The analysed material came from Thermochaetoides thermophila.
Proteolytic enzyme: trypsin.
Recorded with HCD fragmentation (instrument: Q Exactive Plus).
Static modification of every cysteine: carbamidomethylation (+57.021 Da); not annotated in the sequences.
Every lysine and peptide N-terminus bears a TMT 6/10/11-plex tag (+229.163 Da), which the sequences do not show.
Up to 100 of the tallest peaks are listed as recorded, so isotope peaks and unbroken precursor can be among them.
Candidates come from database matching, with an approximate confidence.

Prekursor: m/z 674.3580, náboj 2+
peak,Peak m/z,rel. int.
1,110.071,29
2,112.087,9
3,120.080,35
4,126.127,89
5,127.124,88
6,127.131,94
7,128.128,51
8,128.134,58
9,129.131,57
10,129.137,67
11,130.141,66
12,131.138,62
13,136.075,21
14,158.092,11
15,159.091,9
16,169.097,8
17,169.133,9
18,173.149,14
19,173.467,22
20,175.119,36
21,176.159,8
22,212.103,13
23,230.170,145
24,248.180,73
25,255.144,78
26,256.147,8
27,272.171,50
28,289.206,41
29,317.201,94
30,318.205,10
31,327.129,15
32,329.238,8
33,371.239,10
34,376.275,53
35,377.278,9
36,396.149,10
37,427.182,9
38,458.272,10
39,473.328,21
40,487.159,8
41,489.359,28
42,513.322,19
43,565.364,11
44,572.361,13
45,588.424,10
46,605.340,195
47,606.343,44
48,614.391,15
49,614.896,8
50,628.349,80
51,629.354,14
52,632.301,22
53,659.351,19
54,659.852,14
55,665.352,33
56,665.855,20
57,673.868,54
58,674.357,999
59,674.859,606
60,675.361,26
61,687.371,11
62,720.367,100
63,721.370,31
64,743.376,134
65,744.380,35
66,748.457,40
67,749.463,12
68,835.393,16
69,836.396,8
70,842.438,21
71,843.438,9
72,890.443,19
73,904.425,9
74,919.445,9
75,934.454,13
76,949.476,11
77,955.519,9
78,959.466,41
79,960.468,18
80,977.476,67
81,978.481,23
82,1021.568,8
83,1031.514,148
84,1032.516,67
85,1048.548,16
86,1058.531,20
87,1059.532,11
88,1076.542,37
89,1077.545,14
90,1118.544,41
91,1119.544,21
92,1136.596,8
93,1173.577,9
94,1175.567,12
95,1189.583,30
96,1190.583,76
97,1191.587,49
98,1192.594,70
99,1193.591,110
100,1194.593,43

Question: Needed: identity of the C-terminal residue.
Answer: Arginine (R).

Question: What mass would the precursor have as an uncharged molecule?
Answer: The calculation (m/z − 1.00728) × 2 returns 1346.701 Da.

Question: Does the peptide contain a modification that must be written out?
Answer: Nope.

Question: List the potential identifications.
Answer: SPVDDFSVPR, probability 0.99

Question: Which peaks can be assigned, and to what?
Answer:
ion	m/z
imm. R-NH3	112.09
imm. F	120.08
tag reporter	126.13
tag reporter	127.12
tag reporter	127.13
tag reporter	128.13
tag reporter	128.13
tag reporter	129.13
tag reporter	129.14
tag reporter	130.14
tag reporter	131.14
y1-NH3	158.09
y1	175.12
whole tag	230.17
y2-NH3	255.14
y2-NH3 isotope	256.15
y2	272.17
a1	289.21
b1	317.20
b1 isotope	318.21
y3	371.24
PVDD internal	427.18
y4	458.27
b3	513.32
y5	605.34
y5 isotope	606.34
b4	628.35
b4 isotope	629.35
parent-H2O 2+	665.35
parent-H2O 2+ isotope	665.86
parent 2+	674.36
parent 2+ isotope	674.86
parent 2+ 2nd isotope	675.36
y6	720.37
y6 isotope	721.37
b5	743.38
b5 isotope	744.38
y7	835.39
y7 isotope	836.40
b6	890.44
y8	934.45
a7	949.48
b7-H2O	959.47
b7-H2O isotope	960.47
b7	977.48
b7 isotope	978.48
y9	1031.51
y9 isotope	1032.52
a8	1048.55
b8-H2O	1058.53
b8-H2O isotope	1059.53
b8	1076.54
b8 isotope	1077.55

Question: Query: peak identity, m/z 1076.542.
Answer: m/z 1076.542 corresponds to b8, i.e. the first 8 residues (SPVDDFSV), charge 1+.

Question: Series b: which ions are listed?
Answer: b1, b3, b4, b5, b6, b7 and b8.